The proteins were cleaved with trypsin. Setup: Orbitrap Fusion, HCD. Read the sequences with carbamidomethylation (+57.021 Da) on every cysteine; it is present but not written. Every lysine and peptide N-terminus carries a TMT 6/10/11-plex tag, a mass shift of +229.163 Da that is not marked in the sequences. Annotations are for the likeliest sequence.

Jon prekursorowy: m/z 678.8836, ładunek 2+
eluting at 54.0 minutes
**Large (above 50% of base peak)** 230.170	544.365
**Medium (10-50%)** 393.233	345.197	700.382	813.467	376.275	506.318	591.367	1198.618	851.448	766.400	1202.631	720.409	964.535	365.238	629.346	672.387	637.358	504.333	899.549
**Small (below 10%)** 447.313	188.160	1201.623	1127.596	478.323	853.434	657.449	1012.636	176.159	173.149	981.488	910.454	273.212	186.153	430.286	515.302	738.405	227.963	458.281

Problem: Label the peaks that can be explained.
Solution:
- y1 +K, 376.275
- y2 +A, 447.313
- y3 +G, 504.333
- y4 +S, 591.367
- y5 +E, 720.409
- y6 +M, 851.448
- y7 +I, 964.535
- b1 +Y, 393.233
- b2 +I, 506.318
- b3 +M, 637.358
- b4 +E, 766.400
- b5 +S, 853.434
- b6 +G, 910.454
- b7 +A, 981.488
- y2-NH3, 430.286
- a1, 365.238
- a2, 478.323
- a4, 738.405
- tag ion, 230.170

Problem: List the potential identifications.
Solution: YIMESGAK (confident, 99%)

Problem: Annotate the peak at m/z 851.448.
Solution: Identity of m/z 851.448: y6 - the last 6 residues (MESGAK), charge 1+.

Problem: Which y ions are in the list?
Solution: y1, y2, y3, y4, y5, y6 and y7.